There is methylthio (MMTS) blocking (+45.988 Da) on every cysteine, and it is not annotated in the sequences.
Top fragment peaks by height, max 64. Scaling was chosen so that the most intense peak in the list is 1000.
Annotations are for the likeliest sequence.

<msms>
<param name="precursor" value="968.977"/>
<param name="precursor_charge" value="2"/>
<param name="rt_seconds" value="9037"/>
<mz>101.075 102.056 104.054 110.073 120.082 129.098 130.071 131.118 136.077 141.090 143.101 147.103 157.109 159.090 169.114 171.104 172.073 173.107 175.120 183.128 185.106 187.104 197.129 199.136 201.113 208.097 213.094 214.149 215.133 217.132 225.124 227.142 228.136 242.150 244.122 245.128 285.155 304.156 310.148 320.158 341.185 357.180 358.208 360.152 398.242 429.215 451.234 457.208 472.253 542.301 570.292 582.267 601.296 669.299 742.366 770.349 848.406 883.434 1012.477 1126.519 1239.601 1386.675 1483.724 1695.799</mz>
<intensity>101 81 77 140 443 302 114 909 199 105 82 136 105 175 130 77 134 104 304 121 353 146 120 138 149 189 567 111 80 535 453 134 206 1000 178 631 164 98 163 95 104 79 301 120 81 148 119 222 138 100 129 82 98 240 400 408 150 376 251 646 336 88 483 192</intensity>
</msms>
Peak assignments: 102.06 E immonium | 104.05 M immonium | 120.08 F immonium | 157.11 y1-H2O | 175.12 y1 | 217.13 internal PF-CO | 225.12 b2-NH3 | 228.14 internal LN | 242.15 b2 | 245.13 internal PF | 451.23 y3 | 457.21 internal PDPF | 472.25 internal PFLN | 570.29 internal PDPFL | 582.27 y4 | 601.30 internal PFLNE | 669.30 y5 | 742.37 y12++ | 770.35 y6 | 848.41 y14++ | 883.43 y7 | 1012.48 y8 | 1126.52 y9 | 1239.60 y10 | 1386.68 y11 | 1483.72 y12 | 1695.80 y14
Possible peptides:
#1 LQPDPFLNELTSMFER (99%)
Modified residues: none
Formula: C87H133N21O27S
Monoisotopic mass: 1935.9400 Da
Bonds covered: 12 of 15
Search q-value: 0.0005
Protein match: Signal recognition particle 14 kDa protein (KY290_030074, A0ABQ7UMJ9)
Species: Solanum tuberosum
Measured neutral mass: 1935.939 Da
Order not fixed by the main ion series: L1-Q2, P3-D4, F14-E15

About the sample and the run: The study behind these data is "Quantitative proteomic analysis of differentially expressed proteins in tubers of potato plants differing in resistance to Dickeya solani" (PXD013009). The sample was prepared from Solanum tuberosum. The study compares tuber proteomes of potato cultivars and diploid Solanum hybrid clones that are highly resistant or susceptible to the soft-rot bacterium Dickeya solani. Tubers were wounded and inoculated with bacteria, mock-inoculated with water, or left intact, and sampled 8 hours later for label-free proteomics. Conditions of this sample: material: tuber tissue. Proteins were digested with trypsin. Instrument | Q Exactive.